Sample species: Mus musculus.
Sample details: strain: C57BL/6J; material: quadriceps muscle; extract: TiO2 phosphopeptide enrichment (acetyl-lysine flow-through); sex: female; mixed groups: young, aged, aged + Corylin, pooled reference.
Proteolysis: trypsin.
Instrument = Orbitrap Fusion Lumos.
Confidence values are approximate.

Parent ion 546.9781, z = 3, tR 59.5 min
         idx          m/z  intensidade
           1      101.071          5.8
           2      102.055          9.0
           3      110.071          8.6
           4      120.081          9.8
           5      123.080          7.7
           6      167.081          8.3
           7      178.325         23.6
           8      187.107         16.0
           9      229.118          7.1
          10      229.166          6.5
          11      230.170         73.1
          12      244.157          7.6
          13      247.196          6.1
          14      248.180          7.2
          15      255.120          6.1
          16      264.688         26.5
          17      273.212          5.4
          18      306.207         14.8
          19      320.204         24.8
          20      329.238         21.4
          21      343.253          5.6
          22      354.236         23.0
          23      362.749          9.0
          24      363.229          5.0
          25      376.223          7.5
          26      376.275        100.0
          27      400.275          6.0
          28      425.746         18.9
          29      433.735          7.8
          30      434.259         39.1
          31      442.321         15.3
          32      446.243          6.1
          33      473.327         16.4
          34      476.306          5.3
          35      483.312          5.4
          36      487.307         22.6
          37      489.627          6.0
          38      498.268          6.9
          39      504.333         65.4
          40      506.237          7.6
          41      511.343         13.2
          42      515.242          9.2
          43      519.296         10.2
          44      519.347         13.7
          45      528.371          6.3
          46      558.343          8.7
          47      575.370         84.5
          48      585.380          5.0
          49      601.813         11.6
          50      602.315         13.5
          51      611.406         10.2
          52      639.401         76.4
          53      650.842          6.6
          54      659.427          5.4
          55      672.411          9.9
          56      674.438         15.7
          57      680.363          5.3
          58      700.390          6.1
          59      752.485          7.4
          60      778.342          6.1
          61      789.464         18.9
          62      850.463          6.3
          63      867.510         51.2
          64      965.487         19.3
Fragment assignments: 376.275 y1 +K[+229.1629]; 504.333 y2 +Q; 575.370 y3 +A; 674.438 y4 +V; 789.464 y5 +D; 329.238 b1 +[+229.1629]-V; 442.321 b2 +L; 850.463 b5 +S[+79.9663]QI; 965.487 b6 +D; 487.307 y2-NH3; 244.157 y2-NH3++; 558.343 y3-NH3; 511.343 b3-H3PO4; 639.401 b4-H3PO4; 752.485 b5-H3PO4; 867.510 b6-H3PO4; 229.118 internal-ID; 101.071 Imm-Q; 230.170 tag ion
Hits:
1) [+229.1629]-VLS[+79.9663]QIDVAQK[+229.1629] [high]
Mass error: -2.1 ppm; Bond coverage: 7 of 9; Protein match: Dystrophin (Dmd, P11531); Species: Mus musculus; Measured neutral mass: 1637.912 Da; Order not fixed by the main ion series: S3-I5